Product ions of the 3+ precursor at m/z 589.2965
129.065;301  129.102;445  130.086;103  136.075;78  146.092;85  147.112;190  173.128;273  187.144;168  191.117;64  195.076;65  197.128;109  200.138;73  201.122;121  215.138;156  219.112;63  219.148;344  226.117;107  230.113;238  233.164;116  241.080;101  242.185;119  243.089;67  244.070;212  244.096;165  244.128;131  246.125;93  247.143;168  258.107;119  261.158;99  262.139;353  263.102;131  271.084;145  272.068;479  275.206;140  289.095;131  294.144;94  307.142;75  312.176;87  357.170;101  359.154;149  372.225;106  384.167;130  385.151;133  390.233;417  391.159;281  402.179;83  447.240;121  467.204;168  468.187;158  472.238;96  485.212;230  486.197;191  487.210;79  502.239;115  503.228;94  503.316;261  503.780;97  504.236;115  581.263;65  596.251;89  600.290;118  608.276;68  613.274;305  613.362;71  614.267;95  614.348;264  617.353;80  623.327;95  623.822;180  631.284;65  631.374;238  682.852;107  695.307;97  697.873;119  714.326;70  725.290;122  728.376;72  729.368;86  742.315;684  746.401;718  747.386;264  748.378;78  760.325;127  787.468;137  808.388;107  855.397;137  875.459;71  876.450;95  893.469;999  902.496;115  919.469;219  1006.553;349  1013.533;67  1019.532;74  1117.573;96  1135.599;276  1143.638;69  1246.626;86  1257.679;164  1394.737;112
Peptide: QC[+57.0215]LTQELFDQLKDK
Conf.: 99%
Other contenders: none
Modifications: carbamidomethylation on C2
Cleavages seen: 12 of 13
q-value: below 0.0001
Source protein: E2.7.3.3 (MEDL_17600, A0A8S3R8F7)
Order not fixed by the main ion series: Q1-C2
Marked peaks:
147.112	y1
262.139	y2
390.233	y3
503.316	y4
631.374	y5
746.401	y6
893.469	y7
447.240	y7(2+)
1006.553	y8
503.780	y8(2+)
1135.599	y9
682.852	y11(2+)
289.095	b2
402.179	b3
503.228	b4
631.284	b5
760.325	b6
129.102	y1-H2O
130.086	y1-NH3
244.128	y2-H2O
372.225	y3-H2O
613.362	y5-H2O
614.348	y5-NH3
729.368	y6-NH3
875.459	y7-H2O
876.450	y7-NH3
1246.626	y10-NH3
623.327	y10-H2O(2+)
623.822	y10-NH3(2+)
271.084	b2-H2O
272.068	b2-NH3
384.167	b3-H2O
385.151	b3-NH3
485.212	b4-H2O
486.197	b4-NH3
613.274	b5-H2O
742.315	b6-H2O
855.397	b7-H2O
187.144	internal LT-CO
197.128	internal LT-H2O
215.138	internal LT
230.113	internal TQ
233.164	internal LF-CO
242.185	internal LK
258.107	internal QE
261.158	internal LF
263.102	internal FD
359.154	internal TQE
391.159	internal FDQ
472.238	internal LTQE

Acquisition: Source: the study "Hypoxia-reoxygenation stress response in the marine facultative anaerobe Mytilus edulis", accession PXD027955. Organism of origin: Mytilus edulis. Experimental condition: material: digestive gland mitochondria; extract: phosphoprotein enrichment; treatment: hypoxia-reoxygenation (10 min anoxia, 15 min reoxygenation). Proteins were digested with trypsin. For these measurements the instrument was Q Exactive.